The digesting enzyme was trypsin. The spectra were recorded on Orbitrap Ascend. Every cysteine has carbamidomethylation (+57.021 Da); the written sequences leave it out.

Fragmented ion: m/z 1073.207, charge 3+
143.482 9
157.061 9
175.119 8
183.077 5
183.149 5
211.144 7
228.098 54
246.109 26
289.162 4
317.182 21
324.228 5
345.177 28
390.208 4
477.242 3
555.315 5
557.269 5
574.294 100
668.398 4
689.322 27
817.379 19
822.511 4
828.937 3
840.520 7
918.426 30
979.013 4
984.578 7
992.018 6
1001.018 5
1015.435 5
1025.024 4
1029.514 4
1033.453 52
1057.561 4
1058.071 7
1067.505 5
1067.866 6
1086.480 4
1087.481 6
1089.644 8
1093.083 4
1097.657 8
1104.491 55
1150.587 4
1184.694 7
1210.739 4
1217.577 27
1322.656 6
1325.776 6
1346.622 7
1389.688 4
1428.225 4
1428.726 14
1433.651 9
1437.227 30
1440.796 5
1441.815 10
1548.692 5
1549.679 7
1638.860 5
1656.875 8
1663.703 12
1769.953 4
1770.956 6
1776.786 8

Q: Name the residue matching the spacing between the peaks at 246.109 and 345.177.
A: The distance between the peaks is 99.068, which fits the residue mass of valine (V), 99.068.

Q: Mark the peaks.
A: y1 +R (175.119), y2 +N (289.162), y3 +T (390.208), y4 +S (477.242), y5 +P (574.294), y6 +D (689.322), y7 +Q (817.379), y8 +T (918.426), y9 +D (1033.453), y10 +A (1104.491), y11 +L (1217.577), y12 +E (1346.622), y13 +S (1433.651), y15 +DD (1663.703), y16 +L (1776.786), y27^2 (1437.227), b3 +SSA (246.109), b4 +V (345.177), b6 +PI (555.315), b7 +I (668.398), b10 +TKS (984.578), b12 +TV (1184.694), b15 +GSI (1441.815), b20^2 (1001.018), b21^2 +L (1057.561), b22^2 +A (1093.083), b23^2 +D (1150.587), b26^2 +TQD (1322.656), y5-17 (557.269), y9-18 (1015.435), y10-18 (1086.480), y27-18^2 (1428.225), b2-18 (157.061), b3-18 (228.098), b20-18^2 (992.018), a4 (317.182), internal-PI-28 (183.149), internal-PI (211.144), internal-PII (324.228), b21^2 isotope (1058.071), y10-18 isotope (1087.481)

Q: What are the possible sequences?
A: SSAVPIITKSTVGSILDDSELADTQDPSTNR
Certainty: 0.99

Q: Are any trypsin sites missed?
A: Yes, 1: after K9.

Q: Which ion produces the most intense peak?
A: What appears at m/z 574.294 is y5, namely the last 5 residues (PSTNR), charge 1+.